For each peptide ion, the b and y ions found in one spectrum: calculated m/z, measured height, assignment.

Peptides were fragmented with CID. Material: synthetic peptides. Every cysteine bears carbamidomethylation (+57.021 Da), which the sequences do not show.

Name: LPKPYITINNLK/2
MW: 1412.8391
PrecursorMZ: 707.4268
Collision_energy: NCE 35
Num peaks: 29
211.144 1 b2
260.197 1 y2
339.239 11 b3
374.240 2 y3
407.247 1 b7++
408.253 1 y7++
436.292 1 b4
463.789 1 b8++
488.283 2 y4
520.811 1 b9++
538.311 5 y9++
577.832 4 b10++
599.355 2 b5
601.367 2 y5
602.358 100 y10++
634.374 2 b11++
650.885 15 y11++
702.414 2 y6
712.439 1 b6
813.487 2 b7
815.499 4 y7
926.571 2 b8
978.562 4 y8
1040.614 1 b9
1075.615 63 y9
1154.657 3 b10
1203.710 5 y10
1267.741 3 b11
1300.762 1 y11

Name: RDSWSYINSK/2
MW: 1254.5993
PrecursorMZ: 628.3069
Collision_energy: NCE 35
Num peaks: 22
234.145 21 y2
272.135 10 b2
348.188 33 y3
359.167 4 b3
398.175 1 b6++
449.227 1 y7++
454.717 4 b7++
461.272 16 y4
511.738 2 b8++
545.247 13 b4
550.256 1 y9++
555.254 10 b9++
624.335 1 y5
632.279 4 b5
711.367 9 y6
795.342 63 b6
897.446 4 y7
908.426 100 b7
984.479 16 y8
1022.469 64 b8
1099.505 5 y9
1109.501 25 b9

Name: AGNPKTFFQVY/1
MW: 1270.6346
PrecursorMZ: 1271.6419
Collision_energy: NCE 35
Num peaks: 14
409.208 1 y3
468.257 2 b5
556.277 1 y4
569.304 6 b6
703.345 1 y5
716.373 14 b7
804.393 1 y6
863.441 25 b8
932.488 2 y7
991.500 27 b9
1029.540 40 y8
1090.568 100 b10
1143.583 4 y9
1200.605 1 y10

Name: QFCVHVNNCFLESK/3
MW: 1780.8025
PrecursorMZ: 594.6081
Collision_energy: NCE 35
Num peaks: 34
182.097 1 y3++
234.145 28 y2
238.639 1 y4++
276.134 6 b2
312.174 3 y5++
336.650 1 b5++
363.187 16 y3
392.189 5 y6++
436.165 4 b3
443.205 2 b7++
449.210 17 y7++
476.271 33 y4
500.227 32 b8++
506.232 9 y8++
535.233 2 b4
555.766 15 y9++
580.242 11 b9++
623.340 52 y5
624.296 100 y10++
672.292 3 b5
673.830 63 y11++
710.318 3 b11++
753.845 55 y12++
771.361 31 b6
774.840 15 b12++
783.371 18 y6
818.356 5 b13++
827.379 18 y13++
885.404 1 b7
897.413 15 y7
999.447 1 b8
1011.456 9 y8
1110.525 3 y9
1306.546 1 b10